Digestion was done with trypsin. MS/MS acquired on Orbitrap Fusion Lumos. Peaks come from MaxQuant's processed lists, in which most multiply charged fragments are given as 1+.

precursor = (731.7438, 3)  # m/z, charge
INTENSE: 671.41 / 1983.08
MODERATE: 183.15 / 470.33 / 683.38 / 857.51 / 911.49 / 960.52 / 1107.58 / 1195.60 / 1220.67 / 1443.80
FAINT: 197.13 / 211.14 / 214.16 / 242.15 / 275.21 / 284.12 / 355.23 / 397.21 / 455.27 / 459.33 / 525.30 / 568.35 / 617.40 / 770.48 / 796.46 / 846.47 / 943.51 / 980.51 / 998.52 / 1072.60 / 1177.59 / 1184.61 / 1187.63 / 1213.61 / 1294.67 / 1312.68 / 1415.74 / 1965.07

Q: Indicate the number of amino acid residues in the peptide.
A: Length: 20 residues.

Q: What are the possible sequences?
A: PIPPFLLDLDSQSVPDALKK
Probability correct: 99%

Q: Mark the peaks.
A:
ion	m/z
y2	275.21
y4	459.33
y6	671.41
y7	770.48
y8	857.51
y10	1072.60
y11	1187.63
y13	1415.74
y18	1983.08
b2	211.14
y18-H2O	1965.07
a2	183.15
internal-VP	197.13
internal-PDA	284.12
internal-PDAL	397.21
internal-IPPF	455.27
internal-PDALK	525.30
internal-PPFLL	568.35
internal-PPFLLD	683.38